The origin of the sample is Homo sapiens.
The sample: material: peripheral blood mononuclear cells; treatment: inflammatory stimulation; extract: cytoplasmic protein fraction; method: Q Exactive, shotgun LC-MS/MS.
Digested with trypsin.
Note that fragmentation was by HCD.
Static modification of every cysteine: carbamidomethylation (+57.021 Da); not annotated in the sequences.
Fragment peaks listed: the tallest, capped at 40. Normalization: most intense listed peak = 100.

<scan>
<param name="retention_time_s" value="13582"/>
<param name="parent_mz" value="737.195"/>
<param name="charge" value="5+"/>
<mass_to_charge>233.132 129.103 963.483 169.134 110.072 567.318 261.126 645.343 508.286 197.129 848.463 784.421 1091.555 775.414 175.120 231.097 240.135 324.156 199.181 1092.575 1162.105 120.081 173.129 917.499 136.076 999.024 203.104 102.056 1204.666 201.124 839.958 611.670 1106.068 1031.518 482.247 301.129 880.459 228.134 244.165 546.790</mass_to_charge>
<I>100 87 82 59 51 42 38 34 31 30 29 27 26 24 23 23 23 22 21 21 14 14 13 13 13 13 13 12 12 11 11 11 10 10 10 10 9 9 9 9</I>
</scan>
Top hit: M[Oxidation]LTELEKALNSIIDVYHKYSLIKGNFHAVYR (90%)
Modifications: oxidation on M1
Formula: C169H265N43O47S
Calculated monoisotopic mass: 3680.9389 Da
Intensity explained: 67%
Bonds covered: 12 of 30
Protein match: Protein S100-A8 (S100A8, P05109)
Location: 1-31
Organism: Homo sapiens
Observed mass: 3680.939 Da
Assignments:
  233.132 a2
  963.483 y8
  110.072 H immonium
  261.126 b2
  645.343 y5
  508.286 y4
  197.129 b2-CH4SO
  848.463 y14²⁺
  784.421 y13²⁺
  1091.555 y9
  775.414 y13-H2O²⁺
  175.120 y1
  231.097 int. TE
  1162.105 y19²⁺
  120.081 F immonium
  173.129 int. SI-CO
  917.499 y23³⁺
  136.076 Y immonium
  203.104 int. TE-CO
  102.056 E immonium
  1204.666 y10
  201.124 int. SI
  839.958 y14-NH3²⁺
  611.670 y15³⁺
  482.247 y8²⁺
  301.129 int. YH
  228.134 int. LN